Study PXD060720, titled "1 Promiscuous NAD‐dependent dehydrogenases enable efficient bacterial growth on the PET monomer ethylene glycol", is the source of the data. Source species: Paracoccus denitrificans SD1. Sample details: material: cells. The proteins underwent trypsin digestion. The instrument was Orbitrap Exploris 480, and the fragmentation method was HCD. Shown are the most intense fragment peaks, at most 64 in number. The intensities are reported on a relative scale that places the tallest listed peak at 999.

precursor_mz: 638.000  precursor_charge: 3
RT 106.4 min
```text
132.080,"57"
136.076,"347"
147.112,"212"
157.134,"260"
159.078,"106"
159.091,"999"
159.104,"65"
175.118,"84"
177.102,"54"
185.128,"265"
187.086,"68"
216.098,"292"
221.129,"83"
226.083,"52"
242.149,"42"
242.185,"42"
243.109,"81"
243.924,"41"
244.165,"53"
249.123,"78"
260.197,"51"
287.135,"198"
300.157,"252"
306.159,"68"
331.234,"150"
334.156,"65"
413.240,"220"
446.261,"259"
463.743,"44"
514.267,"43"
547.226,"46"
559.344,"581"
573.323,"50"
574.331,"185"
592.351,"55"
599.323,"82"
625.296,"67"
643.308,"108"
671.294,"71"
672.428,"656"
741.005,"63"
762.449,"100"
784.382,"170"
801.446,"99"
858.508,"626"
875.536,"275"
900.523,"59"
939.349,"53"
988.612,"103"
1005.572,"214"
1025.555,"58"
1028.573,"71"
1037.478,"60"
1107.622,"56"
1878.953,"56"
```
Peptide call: LAENQSYTFWLLDAIK
Chance of being right: 0.99
Share of listed intensity explained: 66%
Backbone bonds with an ion: 10 of 15
Observed mass: 1910.978 Da
Explained peaks: 147.112 [y1 +K], 260.197 [y2 +I], 331.234 [y3 +A], 446.261 [y4 +D], 559.344 [y5 +L], 672.428 [y6 +L], 858.508 [y7 +W], 1005.572 [y8 +F], 185.128 [b2 +LA], 643.308 [b6], 242.185 [y2-H2O], 625.296 [b6-H2O], 157.134 [a2], 221.129 [internal-TF-CO], 243.109 [internal-NQ], 249.123 [internal-TF], 300.157 [internal-LDA], 306.159 [internal-FW-CO], 334.156 [internal-FW], 413.240 [internal-LLDA], 136.076 [Y immonium], 159.091 [W immonium]
Likely co-fragmented peptide: SAGAILDFLVLR (2+, m/z 637.88): 159.078 [b2], 175.118 [y1], 216.098 [b3], 287.135 [b4], 762.449 [y6], 875.536 [y7], 988.612 [y8]